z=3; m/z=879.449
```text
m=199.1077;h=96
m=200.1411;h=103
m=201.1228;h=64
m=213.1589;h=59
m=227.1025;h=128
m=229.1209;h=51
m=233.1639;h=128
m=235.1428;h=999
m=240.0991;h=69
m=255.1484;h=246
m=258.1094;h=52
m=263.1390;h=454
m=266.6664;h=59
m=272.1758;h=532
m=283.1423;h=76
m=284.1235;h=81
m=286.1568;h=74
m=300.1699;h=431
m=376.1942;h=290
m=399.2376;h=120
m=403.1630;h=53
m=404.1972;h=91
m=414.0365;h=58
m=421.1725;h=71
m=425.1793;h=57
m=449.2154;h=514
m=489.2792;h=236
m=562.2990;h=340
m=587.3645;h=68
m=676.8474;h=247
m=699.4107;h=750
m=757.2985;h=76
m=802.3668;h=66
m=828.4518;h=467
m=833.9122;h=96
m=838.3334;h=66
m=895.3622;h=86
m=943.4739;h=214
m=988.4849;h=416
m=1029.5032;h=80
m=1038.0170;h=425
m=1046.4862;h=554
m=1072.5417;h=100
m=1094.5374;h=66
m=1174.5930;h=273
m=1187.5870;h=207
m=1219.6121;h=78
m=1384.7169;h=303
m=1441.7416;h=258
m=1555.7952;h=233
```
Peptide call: YVWLVYEQNGPLKCDEPILSNR [secure]
Modifications: none | Share of listed intensity explained: 82% | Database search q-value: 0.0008 | Species: Felis catus | Residues the ladder does not order: Y1-V2, Y6-Q8, P11-L12, P17-I18, S20-R22
Interpreted peaks:
```text
m=199.1077;h=96 (int. EP-CO)
m=200.1411;h=103 (unknown)
m=201.1228;h=64 (int. LS)
m=213.1589;h=59 (int. LV)
m=227.1025;h=128 (int. EP)
m=229.1209;h=51 (unknown)
m=233.1639;h=128 (unknown)
m=235.1428;h=999 (a2)
m=240.0991;h=69 (unknown)
m=255.1484;h=246 (unknown)
m=258.1094;h=52 (int. EQ)
m=263.1390;h=454 (b2)
m=266.6664;h=59 (unknown)
m=272.1758;h=532 (int. WL-CO)
m=283.1423;h=76 (unknown)
m=284.1235;h=81 (unknown)
m=286.1568;h=74 (unknown)
m=300.1699;h=431 (int. WL)
m=376.1942;h=290 (y3)
m=399.2376;h=120 (int. VWL)
m=403.1630;h=53 (unknown)
m=404.1972;h=91 (unknown)
m=414.0365;h=58 (unknown)
m=421.1725;h=71 (int. YEQ)
m=425.1793;h=57 (unknown)
m=449.2154;h=514 (b3)
m=489.2792;h=236 (y4)
m=562.2990;h=340 (b4)
m=587.3645;h=68 (unknown)
m=676.8474;h=247 (unknown)
m=699.4107;h=750 (y6)
m=757.2985;h=76 (unknown)
m=802.3668;h=66 (unknown)
m=828.4518;h=467 (y7)
m=833.9122;h=96 (y15-NH3^2+)
m=838.3334;h=66 (unknown)
m=895.3622;h=86 (unknown)
m=943.4739;h=214 (y8)
m=988.4849;h=416 (y17^2+)
m=1029.5032;h=80 (y18-NH3^2+)
m=1038.0170;h=425 (y18^2+)
m=1046.4862;h=554 (y9)
m=1072.5417;h=100 (unknown)
m=1094.5374;h=66 (y19^2+)
m=1174.5930;h=273 (y10)
m=1187.5870;h=207 (y20^2+)
m=1219.6121;h=78 (unknown)
m=1384.7169;h=303 (y12)
m=1441.7416;h=258 (y13)
m=1555.7952;h=233 (y14)
```

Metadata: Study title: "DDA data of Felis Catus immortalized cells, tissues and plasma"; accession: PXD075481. This sample is of Felis catus origin. Recorded for this sample: material: brain tissue; health: healthy. Proteins were proteolysed with trypsin. How were the spectra acquired? On Q Exactive HF, using HCD.